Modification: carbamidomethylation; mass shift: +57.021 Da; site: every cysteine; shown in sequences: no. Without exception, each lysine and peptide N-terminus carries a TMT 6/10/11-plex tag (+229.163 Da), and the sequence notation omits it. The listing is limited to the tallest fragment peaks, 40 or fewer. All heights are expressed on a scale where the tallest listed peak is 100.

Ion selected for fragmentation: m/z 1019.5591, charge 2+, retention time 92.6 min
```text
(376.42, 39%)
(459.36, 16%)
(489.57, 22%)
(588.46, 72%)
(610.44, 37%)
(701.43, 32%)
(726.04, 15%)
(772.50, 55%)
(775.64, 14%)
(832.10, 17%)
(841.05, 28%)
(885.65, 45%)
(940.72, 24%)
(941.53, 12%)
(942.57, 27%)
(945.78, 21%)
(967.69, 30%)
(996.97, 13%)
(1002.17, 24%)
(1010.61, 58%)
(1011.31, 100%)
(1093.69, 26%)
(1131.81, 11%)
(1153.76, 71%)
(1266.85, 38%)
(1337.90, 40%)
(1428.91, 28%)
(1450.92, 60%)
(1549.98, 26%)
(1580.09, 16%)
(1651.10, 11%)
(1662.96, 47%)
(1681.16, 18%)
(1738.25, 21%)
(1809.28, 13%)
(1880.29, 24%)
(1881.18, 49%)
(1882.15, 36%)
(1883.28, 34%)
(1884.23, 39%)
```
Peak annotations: no ion series assigned
Putative peptide: unknown
Observed mass: 2037.104 Da

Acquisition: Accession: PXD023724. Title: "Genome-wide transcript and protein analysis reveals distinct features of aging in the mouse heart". Sample source (organism): Mus musculus. The sample: strain: Diversity Outbred; material: heart; mixed in run: 10 mice of ages 6, 12 and 18 months, both sexes. The proteins underwent trypsin digestion. Fragment spectra were generated by CID and measured on Orbitrap Fusion. Expect fragment mass errors of up to 0.5 m/z.